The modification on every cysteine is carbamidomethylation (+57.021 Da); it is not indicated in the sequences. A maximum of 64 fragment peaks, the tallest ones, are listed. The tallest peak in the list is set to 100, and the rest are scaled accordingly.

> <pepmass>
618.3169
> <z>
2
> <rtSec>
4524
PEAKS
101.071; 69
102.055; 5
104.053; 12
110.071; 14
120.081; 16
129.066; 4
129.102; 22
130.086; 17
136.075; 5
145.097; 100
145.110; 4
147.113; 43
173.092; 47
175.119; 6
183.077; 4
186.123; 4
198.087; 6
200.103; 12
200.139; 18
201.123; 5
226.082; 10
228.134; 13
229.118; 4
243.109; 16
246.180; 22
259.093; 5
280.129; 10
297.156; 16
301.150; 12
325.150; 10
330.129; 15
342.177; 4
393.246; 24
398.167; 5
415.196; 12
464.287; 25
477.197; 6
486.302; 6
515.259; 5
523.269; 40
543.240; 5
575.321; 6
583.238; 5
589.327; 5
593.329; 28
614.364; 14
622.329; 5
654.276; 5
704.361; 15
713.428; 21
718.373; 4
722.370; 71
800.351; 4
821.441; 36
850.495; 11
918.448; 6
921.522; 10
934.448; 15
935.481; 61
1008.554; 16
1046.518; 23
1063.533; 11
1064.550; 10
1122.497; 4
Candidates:
* TAQNVEEAFVK 99%
Modified residues: none; Chemical formula: C54H86N14O19; Theoretical neutral mass: 1234.6194 Da; Precursor error: -0.1 ppm; Explained intensity: 74%; Backbone bonds with an ion: 9 of 10; Residues the ladder does not order: T1-A2
What each peak is:
Imm-Q	101.071
Imm-E	102.055
Imm-F	120.081
y1-H2O	129.102
y1-NH3	130.086
a2	145.097
y1	147.113
b2	173.092
internal AQ	200.103
internal VE-CO	201.123
internal VE	229.118
internal QN	243.109
y2	246.180
internal EE	259.093
b3	301.150
internal EEA	330.129
internal QNV	342.177
y3	393.246
b4-NH3	398.167
b4	415.196
y4	464.287
internal EEAF	477.197
y9-H2O++	523.269
y5-H2O	575.321
y5	593.329
y6-H2O	704.361
y6	722.370
y7	821.441
y8-NH3	918.448
y8	935.481
y9-NH3	1046.518
y9	1063.533

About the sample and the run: Proteins were cut into peptides with trypsin. These spectra were measured on Q Exactive.